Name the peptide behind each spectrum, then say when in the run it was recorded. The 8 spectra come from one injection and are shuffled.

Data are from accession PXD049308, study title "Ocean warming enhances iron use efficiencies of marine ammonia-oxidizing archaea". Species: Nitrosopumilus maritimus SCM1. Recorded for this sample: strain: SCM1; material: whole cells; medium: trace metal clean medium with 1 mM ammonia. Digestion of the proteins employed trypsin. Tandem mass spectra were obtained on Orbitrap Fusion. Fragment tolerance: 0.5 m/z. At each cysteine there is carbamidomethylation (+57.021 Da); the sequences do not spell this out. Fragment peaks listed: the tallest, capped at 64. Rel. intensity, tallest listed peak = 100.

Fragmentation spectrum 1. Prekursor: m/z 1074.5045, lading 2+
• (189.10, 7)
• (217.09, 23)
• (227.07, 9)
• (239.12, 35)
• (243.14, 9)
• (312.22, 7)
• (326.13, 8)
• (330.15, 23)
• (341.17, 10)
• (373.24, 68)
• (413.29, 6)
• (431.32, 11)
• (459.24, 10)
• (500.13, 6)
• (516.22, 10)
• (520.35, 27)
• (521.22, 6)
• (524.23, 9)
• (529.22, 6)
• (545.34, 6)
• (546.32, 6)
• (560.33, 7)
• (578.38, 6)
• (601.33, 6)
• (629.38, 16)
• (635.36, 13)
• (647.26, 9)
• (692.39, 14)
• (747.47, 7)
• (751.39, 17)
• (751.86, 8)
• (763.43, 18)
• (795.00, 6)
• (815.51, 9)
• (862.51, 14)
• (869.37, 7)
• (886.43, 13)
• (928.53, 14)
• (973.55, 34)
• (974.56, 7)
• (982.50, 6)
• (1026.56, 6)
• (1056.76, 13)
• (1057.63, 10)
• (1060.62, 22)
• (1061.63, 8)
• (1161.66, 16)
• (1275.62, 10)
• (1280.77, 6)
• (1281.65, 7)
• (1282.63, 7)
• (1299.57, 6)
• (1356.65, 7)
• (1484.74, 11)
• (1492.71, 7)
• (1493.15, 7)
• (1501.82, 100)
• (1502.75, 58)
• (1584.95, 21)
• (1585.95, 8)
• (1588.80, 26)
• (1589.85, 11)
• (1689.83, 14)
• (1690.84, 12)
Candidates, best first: {"SEIETSPENTSPENIFPEK": 0.99}
Peak labels: [(189.10, "a2"), (217.09, "b2"), (312.22, "b3-H2O"), (330.15, "b3"), (373.24, "y3"), (431.32, "a4"), (459.24, "b4"), (520.35, "y4"), (521.22, "y4 13C"), (560.33, "b5"), (629.38, "b6-H2O or y11-H2O++"), (647.26, "b6"), (747.47, "y6"), (751.39, "y13++"), (795.00, "y14++"), (973.55, "y8"), (974.56, "y8 13C"), (1060.62, "y9"), (1061.63, "y9 13C"), (1161.66, "y10"), (1275.62, "y11"), (1484.74, "y13-NH3"), (1501.82, "y13"), (1502.75, "y13 13C"), (1588.80, "y14"), (1589.85, "y14 13C"), (1689.83, "y15"), (1690.84, "y15 13C")]
RT (min): 26.1

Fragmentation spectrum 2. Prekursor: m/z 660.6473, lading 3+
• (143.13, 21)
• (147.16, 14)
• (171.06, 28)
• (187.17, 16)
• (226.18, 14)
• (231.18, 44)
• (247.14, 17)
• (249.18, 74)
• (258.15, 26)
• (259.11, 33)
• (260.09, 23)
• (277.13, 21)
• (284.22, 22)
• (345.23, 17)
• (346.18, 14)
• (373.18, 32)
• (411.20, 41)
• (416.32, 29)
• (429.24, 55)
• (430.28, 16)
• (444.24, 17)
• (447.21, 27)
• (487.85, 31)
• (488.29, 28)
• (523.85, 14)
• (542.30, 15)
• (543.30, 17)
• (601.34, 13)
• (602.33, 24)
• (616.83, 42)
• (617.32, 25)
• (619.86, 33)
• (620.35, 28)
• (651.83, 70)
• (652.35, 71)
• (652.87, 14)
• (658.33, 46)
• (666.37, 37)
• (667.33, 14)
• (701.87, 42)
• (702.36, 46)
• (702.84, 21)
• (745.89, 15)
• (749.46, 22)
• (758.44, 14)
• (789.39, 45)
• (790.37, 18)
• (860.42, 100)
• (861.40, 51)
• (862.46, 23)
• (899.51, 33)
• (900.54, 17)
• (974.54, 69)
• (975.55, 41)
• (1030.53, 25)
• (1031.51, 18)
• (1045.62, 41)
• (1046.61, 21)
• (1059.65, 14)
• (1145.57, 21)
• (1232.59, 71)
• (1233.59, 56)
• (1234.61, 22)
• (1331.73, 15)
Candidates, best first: {"EFSTIAVSDGIAMGHEGMK": 0.99}
Peak labels: [(147.16, "y1"), (249.18, "a2"), (259.11, "b2-H2O"), (277.13, "b2"), (447.21, "b4-H2O or y4-NH3"), (601.34, "y5"), (616.83, "y12++"), (658.33, "y6"), (666.37, "y13++"), (701.87, "y14++"), (758.44, "y15++"), (789.39, "y7"), (790.37, "y7 13C"), (860.42, "y8"), (861.40, "y8 13C"), (1030.53, "y10"), (1031.51, "y10 13C"), (1145.57, "y11"), (1232.59, "y12"), (1233.59, "y12 13C"), (1331.73, "y13")]
RT (min): 29.8

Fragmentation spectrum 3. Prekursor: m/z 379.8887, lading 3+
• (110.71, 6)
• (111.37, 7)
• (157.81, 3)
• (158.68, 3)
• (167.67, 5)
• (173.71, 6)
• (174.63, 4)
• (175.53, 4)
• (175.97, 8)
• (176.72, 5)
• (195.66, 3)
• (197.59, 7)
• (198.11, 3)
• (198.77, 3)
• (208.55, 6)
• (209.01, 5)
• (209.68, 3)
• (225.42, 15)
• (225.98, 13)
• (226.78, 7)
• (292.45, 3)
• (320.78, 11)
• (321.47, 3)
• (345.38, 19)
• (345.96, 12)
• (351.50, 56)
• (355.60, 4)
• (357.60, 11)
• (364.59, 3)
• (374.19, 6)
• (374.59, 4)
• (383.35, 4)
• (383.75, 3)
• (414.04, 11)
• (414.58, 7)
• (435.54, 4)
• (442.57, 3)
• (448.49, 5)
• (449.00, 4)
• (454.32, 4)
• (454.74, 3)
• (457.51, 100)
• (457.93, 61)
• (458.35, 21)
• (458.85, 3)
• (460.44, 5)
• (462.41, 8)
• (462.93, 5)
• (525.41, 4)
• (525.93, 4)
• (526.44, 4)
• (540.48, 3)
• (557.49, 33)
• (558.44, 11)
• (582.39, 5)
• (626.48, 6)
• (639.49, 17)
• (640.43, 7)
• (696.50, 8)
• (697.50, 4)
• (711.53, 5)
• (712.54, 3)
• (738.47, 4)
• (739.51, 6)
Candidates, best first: {"SHSIRPATLR": 0.99}
Peak labels: [(357.60, "y6++"), (414.04, "y7++"), (457.51, "y8++"), (460.44, "y4"), (557.49, "y5"), (558.44, "y5 13C"), (696.50, "y6-NH3"), (697.50, "y6-NH3 13C")]
RT (min): 5.7

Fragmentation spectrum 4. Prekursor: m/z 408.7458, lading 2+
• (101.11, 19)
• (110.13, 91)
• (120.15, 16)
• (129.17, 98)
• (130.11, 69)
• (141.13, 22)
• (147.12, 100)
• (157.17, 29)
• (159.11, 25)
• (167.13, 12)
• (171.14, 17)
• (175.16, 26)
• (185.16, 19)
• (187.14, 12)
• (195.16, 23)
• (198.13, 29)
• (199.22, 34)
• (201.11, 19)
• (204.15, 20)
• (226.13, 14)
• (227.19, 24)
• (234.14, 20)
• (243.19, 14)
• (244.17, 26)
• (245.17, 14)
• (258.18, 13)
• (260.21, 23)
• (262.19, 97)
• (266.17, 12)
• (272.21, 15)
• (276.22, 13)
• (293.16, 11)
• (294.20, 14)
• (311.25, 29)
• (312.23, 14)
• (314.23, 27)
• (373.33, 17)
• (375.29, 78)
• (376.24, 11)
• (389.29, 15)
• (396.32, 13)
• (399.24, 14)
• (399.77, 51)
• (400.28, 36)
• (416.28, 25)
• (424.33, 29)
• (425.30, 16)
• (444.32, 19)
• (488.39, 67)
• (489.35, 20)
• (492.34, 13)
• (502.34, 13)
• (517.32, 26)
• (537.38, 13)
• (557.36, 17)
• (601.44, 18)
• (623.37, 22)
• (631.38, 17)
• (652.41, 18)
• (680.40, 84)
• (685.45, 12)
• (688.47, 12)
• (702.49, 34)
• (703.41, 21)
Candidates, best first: {"QSILLDK": 0.99}
Peak labels: [(101.11, "a1"), (129.17, "y1-H2O"), (147.12, "y1"), (198.13, "b2-H2O"), (199.22, "b2-NH3"), (262.19, "y2"), (311.25, "b3-H2O"), (375.29, "y3"), (376.24, "y3 13C"), (399.77, "precursor-H2O++"), (424.33, "b4-H2O"), (488.39, "y4"), (489.35, "y4 13C"), (537.38, "b5-H2O"), (601.44, "y5"), (652.41, "b6-H2O"), (688.47, "y6")]
RT (min): 14.3

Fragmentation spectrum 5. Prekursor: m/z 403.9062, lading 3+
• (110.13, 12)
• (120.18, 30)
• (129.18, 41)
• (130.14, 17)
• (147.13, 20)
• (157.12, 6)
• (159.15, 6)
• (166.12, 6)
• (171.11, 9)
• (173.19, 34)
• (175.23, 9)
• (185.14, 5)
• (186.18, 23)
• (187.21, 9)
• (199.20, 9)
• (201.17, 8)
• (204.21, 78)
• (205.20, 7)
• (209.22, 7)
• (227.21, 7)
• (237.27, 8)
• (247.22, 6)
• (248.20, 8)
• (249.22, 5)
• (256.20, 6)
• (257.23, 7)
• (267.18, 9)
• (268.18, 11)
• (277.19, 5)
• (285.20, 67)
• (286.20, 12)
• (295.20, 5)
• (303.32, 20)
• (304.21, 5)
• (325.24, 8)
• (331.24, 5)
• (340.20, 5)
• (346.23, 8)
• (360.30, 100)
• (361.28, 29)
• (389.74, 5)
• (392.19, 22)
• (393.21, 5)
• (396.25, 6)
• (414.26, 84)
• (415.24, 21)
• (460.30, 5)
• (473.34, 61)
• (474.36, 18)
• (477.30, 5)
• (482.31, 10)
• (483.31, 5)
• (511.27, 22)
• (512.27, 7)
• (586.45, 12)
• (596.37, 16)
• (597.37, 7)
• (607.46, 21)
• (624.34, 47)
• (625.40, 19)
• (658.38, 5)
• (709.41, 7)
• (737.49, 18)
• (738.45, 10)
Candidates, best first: {"FHEPLIIGVGK": 0.99}
Peak labels: [(110.13, "immonium H"), (120.18, "immonium F"), (129.18, "y1-H2O"), (147.13, "y1"), (186.18, "y2-H2O"), (204.21, "y2"), (237.27, "y5++"), (256.20, "b4++"), (257.23, "a2"), (267.18, "b2-H2O"), (285.20, "b2"), (303.32, "y3"), (360.30, "y4"), (361.28, "y4 13C"), (396.25, "b3-H2O"), (414.26, "b3"), (415.24, "b3 13C"), (473.34, "y5"), (474.36, "y5 13C"), (511.27, "b4"), (512.27, "b4 13C"), (586.45, "y6"), (624.34, "b5"), (625.40, "b5 13C"), (737.49, "b6"), (738.45, "b6 13C")]
RT (min): 25.0

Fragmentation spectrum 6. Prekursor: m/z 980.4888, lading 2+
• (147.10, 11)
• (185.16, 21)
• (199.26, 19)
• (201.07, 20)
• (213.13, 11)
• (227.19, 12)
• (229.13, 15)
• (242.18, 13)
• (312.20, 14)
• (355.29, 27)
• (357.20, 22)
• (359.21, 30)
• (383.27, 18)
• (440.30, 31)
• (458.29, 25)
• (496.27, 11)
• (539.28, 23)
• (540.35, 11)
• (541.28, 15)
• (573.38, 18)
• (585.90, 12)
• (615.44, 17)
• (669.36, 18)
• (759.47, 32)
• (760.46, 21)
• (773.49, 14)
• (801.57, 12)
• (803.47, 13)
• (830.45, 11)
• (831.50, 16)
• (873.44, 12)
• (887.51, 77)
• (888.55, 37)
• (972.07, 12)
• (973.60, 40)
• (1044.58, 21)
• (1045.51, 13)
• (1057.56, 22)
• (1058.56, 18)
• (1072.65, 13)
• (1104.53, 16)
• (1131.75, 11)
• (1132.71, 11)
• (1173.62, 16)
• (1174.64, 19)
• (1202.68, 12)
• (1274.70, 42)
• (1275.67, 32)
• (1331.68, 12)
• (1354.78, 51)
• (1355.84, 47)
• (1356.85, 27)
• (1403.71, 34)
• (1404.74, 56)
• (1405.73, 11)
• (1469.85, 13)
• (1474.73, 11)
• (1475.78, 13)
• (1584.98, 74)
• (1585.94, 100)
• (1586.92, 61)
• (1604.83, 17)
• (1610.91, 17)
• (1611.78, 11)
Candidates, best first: {"DLQTVETTVTVNYHPDK": 0.99}
Peak labels: [(147.10, "y1"), (201.07, "a2"), (229.13, "b2"), (357.20, "b3"), (359.21, "y3"), (440.30, "b4-H2O"), (458.29, "b4"), (496.27, "y4"), (539.28, "b5-H2O"), (669.36, "b6-NH3"), (759.47, "a7"), (773.49, "y6"), (801.57, "b14++"), (973.60, "y8"), (1072.65, "y9"), (1173.62, "y10"), (1274.70, "y11"), (1275.67, "y11 13C"), (1403.71, "y12")]
RT (min): 25.9

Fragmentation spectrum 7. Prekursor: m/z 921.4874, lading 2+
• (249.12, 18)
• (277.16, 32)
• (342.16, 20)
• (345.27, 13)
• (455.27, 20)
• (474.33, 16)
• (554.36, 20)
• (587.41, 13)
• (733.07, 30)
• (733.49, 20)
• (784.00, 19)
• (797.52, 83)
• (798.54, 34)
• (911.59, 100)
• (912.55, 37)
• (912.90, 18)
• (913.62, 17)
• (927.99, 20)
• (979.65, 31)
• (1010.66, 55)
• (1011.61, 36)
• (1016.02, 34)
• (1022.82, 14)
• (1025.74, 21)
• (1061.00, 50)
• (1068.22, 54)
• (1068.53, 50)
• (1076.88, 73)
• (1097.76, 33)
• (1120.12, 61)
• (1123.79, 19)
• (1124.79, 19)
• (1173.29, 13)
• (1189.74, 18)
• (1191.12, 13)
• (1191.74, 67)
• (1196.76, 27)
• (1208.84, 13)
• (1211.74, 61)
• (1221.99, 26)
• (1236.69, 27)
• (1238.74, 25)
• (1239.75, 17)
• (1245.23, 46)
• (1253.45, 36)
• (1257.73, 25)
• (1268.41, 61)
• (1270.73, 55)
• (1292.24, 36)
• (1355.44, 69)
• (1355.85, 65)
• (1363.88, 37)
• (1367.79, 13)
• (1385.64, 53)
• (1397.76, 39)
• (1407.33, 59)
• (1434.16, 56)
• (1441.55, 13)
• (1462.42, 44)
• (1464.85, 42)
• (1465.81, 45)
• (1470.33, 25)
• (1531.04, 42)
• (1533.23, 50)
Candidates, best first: {"FETPEDLVNPILEAVR": 0.99}
Peak labels: [(249.12, "a2"), (277.16, "b2"), (345.27, "y3"), (474.33, "y4"), (587.41, "y5"), (733.07, "y13++"), (797.52, "y7"), (798.54, "y7 13C"), (911.59, "y8"), (1010.66, "y9"), (1011.61, "y9 13C"), (1123.79, "y10"), (1238.74, "y11"), (1239.75, "y11 13C"), (1367.79, "y12"), (1464.85, "y13"), (1465.81, "y13 13C")]
RT (min): 53.2

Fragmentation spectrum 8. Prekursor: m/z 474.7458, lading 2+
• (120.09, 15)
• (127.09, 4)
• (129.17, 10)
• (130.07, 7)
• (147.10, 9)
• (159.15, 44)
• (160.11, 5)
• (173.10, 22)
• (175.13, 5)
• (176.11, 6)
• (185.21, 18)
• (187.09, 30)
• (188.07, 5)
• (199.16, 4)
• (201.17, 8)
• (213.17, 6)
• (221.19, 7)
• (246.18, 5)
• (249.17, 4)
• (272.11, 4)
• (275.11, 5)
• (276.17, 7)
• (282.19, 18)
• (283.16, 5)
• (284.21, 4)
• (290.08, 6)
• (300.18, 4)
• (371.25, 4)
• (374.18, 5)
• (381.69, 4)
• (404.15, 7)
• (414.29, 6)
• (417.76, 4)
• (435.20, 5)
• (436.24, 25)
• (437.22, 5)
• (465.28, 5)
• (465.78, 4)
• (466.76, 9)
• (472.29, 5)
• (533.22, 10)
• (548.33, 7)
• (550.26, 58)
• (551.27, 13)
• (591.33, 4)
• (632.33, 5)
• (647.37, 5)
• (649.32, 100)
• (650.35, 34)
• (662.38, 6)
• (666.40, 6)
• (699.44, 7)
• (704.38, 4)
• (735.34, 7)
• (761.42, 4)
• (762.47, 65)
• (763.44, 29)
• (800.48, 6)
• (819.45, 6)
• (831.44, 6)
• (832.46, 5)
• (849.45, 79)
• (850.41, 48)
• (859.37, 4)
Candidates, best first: {"VSIVNCEK": 0.99}
Peak labels: [(129.17, "y1-H2O"), (147.10, "y1"), (159.15, "a2"), (187.09, "b2"), (276.17, "y2"), (282.19, "b3-H2O"), (300.18, "b3"), (371.25, "a4"), (381.69, "y6++"), (436.24, "y3"), (437.22, "y3 13C"), (465.78, "precursor-H2O++"), (533.22, "y4-NH3"), (550.26, "y4"), (551.27, "y4 13C"), (632.33, "y5-NH3"), (649.32, "y5"), (650.35, "y5 13C"), (762.47, "y6"), (763.44, "y6 13C"), (831.44, "y7-H2O"), (849.45, "y7"), (850.41, "y7 13C")]
RT (min): 7.9